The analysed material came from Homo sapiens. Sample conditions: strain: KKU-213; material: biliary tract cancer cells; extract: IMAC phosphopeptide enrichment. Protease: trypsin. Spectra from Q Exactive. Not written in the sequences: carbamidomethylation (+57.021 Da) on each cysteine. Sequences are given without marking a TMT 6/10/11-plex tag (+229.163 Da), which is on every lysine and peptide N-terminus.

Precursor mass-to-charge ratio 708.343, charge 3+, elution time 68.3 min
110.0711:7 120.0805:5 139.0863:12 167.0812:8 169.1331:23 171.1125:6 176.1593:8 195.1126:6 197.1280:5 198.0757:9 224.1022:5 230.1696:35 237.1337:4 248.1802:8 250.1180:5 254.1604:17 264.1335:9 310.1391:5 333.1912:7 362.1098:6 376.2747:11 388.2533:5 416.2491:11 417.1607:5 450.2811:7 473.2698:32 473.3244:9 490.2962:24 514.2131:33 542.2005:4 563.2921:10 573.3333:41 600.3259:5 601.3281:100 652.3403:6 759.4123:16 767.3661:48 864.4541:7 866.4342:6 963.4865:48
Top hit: WGQPPS[+79.9663]PTPVPRPPDAD
Probability correct: 0.50
Not ruled out: WGQPPSPT[+79.9663]PVPRPPDAD [0.50]
Same sequence; the site is what is uncertain.
Precursor neutral mass: 2122.007 Da
What each peak is, taking the likeliest candidate: y4 (417.1607), y5 +P (514.2131), y7 +PR (767.3661), y8 +V (866.4342), y9 +P (963.4865), b1 +W (416.2491), b2 +G (473.2698), b3 +Q (601.3281), b6-98 (864.4541), a1 (388.2533), a3 (573.3333), PV-28 internal (169.1331), PP internal (195.1126), PV internal (197.1280), PR internal (254.1604), PPD internal (310.1391), PPS[+79.9663] internal (362.1098), PVPR internal (450.2811), PRPPD internal (563.2921), tag ion (230.1696)